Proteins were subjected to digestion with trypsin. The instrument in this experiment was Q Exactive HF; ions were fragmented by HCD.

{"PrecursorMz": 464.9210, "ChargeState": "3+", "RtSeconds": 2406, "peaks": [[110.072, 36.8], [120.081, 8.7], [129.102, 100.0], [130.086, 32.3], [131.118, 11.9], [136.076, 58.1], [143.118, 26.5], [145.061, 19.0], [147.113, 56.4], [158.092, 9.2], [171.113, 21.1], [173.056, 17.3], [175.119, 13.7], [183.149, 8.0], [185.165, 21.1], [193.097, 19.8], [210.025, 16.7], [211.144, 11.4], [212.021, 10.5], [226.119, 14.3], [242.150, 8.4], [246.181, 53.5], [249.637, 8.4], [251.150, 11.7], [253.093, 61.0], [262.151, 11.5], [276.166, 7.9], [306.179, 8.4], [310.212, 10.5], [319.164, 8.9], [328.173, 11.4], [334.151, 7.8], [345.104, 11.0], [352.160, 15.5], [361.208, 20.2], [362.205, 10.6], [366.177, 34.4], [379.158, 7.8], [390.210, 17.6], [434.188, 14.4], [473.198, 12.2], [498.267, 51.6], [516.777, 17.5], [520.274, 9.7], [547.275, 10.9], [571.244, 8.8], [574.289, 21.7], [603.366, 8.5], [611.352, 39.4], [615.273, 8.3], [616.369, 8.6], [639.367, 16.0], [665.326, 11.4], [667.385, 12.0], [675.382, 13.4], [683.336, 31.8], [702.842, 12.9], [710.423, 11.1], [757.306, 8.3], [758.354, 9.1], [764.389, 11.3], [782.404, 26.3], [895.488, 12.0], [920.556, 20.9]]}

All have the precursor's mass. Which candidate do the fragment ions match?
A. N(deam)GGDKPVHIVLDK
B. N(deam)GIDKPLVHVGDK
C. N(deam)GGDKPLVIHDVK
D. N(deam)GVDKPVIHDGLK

C; N(deam)GGDKPLVIHDVK.

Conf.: 99%
Fragment annotation:
- 147.113: y1
- 246.181: y2
- 361.208: y3
- 498.267: y4
- 249.637: y4 2+
- 611.352: y5
- 306.179: y5 2+
- 710.423: y6
- 920.556: y8
- 639.367: y12 2+
- 173.056: b2
- 345.104: b4
- 473.198: b5
- 683.336: b7
- 782.404: b8
- 895.488: b9
- 516.777: b10 2+
- 574.289: b11 2+
- 129.102: y1-H2O
- 130.086: y1-NH3
- 665.326: b7-H2O
- 764.389: b8-H2O
- 145.061: a2
- 183.149: internal PL-CO
- 211.144: internal PL
- 251.150: internal IH
- 253.093: internal HD
- 310.212: internal PLV
- 352.160: internal HDV
- 366.177: internal IHD
- 675.382: internal PLVIHD
- 110.072: H immonium